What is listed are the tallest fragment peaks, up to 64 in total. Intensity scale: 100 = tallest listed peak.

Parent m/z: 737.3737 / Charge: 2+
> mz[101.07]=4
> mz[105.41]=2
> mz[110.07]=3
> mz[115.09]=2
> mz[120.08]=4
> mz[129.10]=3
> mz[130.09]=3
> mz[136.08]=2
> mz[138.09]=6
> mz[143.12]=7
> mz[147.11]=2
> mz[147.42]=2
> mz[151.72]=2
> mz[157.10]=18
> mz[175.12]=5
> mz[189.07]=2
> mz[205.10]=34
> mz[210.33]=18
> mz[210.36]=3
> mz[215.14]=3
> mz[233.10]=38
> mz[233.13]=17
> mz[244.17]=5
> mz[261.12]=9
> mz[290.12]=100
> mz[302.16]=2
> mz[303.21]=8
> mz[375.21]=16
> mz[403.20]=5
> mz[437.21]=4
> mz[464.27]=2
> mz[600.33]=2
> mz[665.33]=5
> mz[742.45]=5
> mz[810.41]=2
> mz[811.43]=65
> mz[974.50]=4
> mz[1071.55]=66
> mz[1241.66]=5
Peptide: TMGLPYPGGPQIDK
Confidence: 99%
PTMs: none
Precursor error: -0.3 ppm
Matched intensity: 79%
Bond coverage: 7 of 13
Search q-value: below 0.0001
Species: Bacillus subtilis
Stretches of unproven order: T1-M2, P7-G9, P10-D13
Peak assignments: 101.07 = imm. Q, 129.10 = y1-H2O, 130.09 = y1-NH3, 136.08 = imm. Y, 147.11 = y1, 189.07 = int. MG, 205.10 = a2, 233.10 = b2, 233.13 = int. PY-CO, 261.12 = int. PY, 290.12 = b3, 302.16 = int. MGL, 375.21 = a4, 403.20 = b4, 437.21 = int. PGGPQ, 600.33 = y5, 811.43 = y8, 974.50 = y9, 1071.55 = y10, 1241.66 = y12

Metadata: The sample comes from Bacillus subtilis subsp. subtilis str. 168. Sample details: strain: 168. Proteins were proteolysed with trypsin. Analysis was carried out on Q Exactive.